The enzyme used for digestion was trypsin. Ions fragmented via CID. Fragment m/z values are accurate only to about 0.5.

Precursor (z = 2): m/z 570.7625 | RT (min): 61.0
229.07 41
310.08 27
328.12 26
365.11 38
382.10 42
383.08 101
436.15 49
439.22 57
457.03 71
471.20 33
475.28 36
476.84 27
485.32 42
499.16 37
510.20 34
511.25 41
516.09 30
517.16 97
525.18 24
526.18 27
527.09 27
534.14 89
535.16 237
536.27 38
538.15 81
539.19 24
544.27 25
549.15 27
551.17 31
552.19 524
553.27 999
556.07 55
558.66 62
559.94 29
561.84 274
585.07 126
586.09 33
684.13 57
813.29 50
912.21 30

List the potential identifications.
EVVEVC[Methylthio]GGFR
Estimated probability: 99%
Alternative assignments: none

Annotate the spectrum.
* 229.07 = b2
* 310.08 = b3-H2O
* 328.12 = b3
* 436.15 = y4
* 439.22 = b4-H2O
* 457.03 = b4
* 538.15 = b5-H2O
* 539.19 = b5-H2O isotope
* 556.07 = b5
* 561.84 = p-H2O 2+
* 585.07 = y5
* 586.09 = y5 isotope
* 684.13 = y6
* 813.29 = y7
* 912.21 = y8